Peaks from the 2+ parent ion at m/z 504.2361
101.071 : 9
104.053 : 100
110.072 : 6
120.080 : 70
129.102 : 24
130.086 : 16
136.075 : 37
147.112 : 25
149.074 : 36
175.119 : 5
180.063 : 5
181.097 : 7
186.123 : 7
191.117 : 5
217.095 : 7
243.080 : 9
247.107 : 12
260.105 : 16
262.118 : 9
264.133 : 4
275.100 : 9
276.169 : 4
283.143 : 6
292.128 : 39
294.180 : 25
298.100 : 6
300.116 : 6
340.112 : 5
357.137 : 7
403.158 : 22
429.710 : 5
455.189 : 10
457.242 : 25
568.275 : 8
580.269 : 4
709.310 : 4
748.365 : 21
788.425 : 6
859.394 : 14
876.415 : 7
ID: MQYQYFK - firm
Modified residues: none; Chemical formula: C48H66N10O12S; Calculated mass: 1006.4582 Da; Error: -0.6 ppm; Matched intensity: 72%
Annotation:
147.112 → y1
294.180 → y2
457.242 → y3
748.365 → y5
876.415 → y6
260.105 → b2
129.102 → y1-H2O
130.086 → y1-NH3
276.169 → y2-H2O
568.275 → y4-NH3
859.394 → y6-NH3
243.080 → b2-NH3
264.133 → int. QY-CO
292.128 → int. QY
455.189 → int. YQY
101.071 → Imm-Q
104.053 → Imm-M
120.080 → Imm-F
136.075 → Imm-Y

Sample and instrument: The digesting enzyme was trypsin. Source instrument: Q Exactive. Fragment m/z values are singly charged equivalents where a charge could be assigned, and as recorded otherwise.